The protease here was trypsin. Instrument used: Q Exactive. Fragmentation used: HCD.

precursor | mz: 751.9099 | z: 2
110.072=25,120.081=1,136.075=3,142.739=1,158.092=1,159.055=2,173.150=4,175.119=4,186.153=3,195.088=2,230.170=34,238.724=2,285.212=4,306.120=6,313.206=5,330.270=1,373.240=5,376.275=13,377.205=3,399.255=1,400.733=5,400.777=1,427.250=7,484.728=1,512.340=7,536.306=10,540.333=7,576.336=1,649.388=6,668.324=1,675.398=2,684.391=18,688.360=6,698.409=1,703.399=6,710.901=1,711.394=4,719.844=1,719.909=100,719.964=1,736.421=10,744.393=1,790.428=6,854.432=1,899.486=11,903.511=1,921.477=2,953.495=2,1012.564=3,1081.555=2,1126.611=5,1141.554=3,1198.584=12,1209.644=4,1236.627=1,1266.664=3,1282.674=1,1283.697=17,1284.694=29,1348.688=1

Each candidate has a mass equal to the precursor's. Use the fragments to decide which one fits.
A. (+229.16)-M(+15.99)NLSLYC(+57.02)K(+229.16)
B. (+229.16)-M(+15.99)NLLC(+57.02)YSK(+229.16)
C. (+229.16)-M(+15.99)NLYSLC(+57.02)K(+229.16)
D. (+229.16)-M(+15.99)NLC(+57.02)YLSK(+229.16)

(C)
Matched b and y ion counts: 6 for A, 5 for B, 9 for C and 5 for D.

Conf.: near certain
Marked peaks: imm Y (136.075) | cleaved tag (230.170) | y1 (376.275) | b1 (377.205) | b2-CH4SO (427.250) | y2 (536.306) | b3-CH4SO (540.333) | a3 (576.336) | y3 (649.388) | b4-CH4SO (703.399) | parent-CH4SO++ (719.909) | y4 (736.421) | b5-CH4SO (790.428) | b5 (854.432) | y5 (899.486) | b6-CH4SO (903.511) | y6 (1012.564) | y7 (1126.611)